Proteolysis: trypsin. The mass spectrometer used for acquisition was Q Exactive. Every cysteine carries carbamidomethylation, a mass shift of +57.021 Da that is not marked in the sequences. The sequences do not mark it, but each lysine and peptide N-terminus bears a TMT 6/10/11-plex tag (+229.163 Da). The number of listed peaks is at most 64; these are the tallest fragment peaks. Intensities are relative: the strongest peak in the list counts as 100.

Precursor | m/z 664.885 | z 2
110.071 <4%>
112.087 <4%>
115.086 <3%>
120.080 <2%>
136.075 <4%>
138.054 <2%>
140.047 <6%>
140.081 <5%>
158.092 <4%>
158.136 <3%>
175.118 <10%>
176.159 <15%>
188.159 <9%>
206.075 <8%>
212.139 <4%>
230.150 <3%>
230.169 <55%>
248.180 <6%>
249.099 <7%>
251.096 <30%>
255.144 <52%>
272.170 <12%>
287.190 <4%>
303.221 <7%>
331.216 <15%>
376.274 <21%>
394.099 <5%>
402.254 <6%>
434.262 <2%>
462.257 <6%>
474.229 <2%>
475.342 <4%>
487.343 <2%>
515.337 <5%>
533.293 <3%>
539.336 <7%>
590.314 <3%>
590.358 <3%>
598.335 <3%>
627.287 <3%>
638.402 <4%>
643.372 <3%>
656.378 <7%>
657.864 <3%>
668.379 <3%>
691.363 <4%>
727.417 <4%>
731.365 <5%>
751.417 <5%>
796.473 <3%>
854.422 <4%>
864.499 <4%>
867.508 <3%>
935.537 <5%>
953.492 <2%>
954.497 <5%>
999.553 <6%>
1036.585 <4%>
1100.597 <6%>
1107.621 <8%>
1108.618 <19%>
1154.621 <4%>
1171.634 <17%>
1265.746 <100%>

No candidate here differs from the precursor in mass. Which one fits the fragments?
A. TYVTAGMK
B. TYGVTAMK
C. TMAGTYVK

Pick C, TMAGTYVK.

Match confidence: 99%
Peak assignments: whole tag = 230.169, y1 = 376.274, b1 = 331.216, a1 = 303.221, b2 = 462.257, Y immonium = 136.075, b5 = 691.363, y2 = 475.342, b6 = 854.422, y3 = 638.402, b3 = 533.293, y5 = 796.473, y6 = 867.508, b4 = 590.314, b7 = 953.492, y6²⁺ = 434.262